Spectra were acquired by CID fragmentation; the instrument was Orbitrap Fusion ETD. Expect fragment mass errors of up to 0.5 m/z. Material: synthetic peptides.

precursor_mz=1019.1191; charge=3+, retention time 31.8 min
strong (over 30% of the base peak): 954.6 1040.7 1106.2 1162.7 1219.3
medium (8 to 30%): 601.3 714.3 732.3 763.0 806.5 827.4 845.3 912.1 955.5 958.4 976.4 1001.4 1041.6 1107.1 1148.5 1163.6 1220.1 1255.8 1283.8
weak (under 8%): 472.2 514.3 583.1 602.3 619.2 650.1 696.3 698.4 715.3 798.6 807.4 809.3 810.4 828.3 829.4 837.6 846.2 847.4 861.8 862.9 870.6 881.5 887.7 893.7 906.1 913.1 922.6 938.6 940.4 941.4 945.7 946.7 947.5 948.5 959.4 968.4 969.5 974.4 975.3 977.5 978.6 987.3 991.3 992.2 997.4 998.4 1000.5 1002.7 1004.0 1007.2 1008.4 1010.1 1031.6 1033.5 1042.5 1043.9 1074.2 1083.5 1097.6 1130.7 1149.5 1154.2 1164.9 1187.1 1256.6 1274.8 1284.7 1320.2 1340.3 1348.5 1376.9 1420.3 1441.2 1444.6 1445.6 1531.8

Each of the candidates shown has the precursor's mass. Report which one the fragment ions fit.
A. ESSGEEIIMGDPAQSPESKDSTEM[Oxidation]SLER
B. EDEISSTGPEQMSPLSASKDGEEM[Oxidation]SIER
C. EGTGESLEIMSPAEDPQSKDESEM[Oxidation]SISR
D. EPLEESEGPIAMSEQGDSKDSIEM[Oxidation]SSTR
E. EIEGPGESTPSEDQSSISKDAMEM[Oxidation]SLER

A, sequence ESSGEEIIMGDPAQSPESKDSTEM[Oxidation]SLER. Ion types: b and y; matched: 29 for A, 5 for B, 4 for C, 7 for D and 6 for E.

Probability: 99%
Annotation: 881.5: y7; 968.4: y8; 1083.5: y9; 763.0: y13^2+; 806.5: y14^2+; 954.6: y17^2+; 1040.7: y19^2+; 1106.2: y20^2+; 1162.7: y21^2+; 1219.3: y22^2+; 1283.8: y23^2+; 1420.3: y26^2+; 619.2: b6; 732.3: b7; 845.3: b8; 976.4: b9; 1033.5: b10; 1148.5: b11; 1444.6: b14; 1531.8: b15; 472.2: b5-H2O; 601.3: b6-H2O; 827.4: b8-H2O; 958.4: b9-H2O; 602.3: b6-H2O isotope; 828.3: b8-H2O isotope; 846.2: b8 isotope; 959.4: b9-H2O isotope; 969.5: y8 isotope; 977.5: b9 isotope; 1149.5: b11 isotope; 1445.6: b14 isotope